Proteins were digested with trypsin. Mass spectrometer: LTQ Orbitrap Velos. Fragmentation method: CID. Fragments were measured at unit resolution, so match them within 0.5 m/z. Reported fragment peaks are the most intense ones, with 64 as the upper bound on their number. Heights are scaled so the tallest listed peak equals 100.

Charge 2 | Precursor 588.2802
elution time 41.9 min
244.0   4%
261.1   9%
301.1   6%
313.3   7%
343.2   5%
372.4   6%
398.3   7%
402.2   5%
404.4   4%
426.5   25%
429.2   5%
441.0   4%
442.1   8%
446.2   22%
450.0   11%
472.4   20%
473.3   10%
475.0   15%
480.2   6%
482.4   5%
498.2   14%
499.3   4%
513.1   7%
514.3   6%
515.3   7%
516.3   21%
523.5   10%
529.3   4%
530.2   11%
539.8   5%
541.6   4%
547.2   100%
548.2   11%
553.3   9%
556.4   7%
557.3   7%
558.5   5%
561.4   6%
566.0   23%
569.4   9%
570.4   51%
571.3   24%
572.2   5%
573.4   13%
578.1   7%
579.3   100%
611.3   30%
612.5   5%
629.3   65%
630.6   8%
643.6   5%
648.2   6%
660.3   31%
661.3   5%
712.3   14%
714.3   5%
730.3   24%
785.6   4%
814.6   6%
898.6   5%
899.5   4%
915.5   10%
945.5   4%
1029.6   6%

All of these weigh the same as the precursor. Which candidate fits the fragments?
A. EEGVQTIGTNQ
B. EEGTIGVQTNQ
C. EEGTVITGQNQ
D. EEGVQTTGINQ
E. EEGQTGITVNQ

Result: C, EEGTVITGQNQ.

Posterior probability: 99%
Peak assignments: y2 = 261.1, y4 = 446.2, y5 = 547.2, y6 = 660.3, b5 = 516.3, b6 = 629.3, b7 = 730.3, b9 = 915.5, y2-NH3 = 244.0, y4-NH3 = 429.2, y5-H2O = 529.3, y5-NH3 = 530.2, b5-H2O = 498.2, b6-H2O = 611.3, b7-H2O = 712.3, parent-H2O^2 = 579.3, b5-H2O isotope = 499.3, y5 isotope = 548.2, y6 isotope = 661.3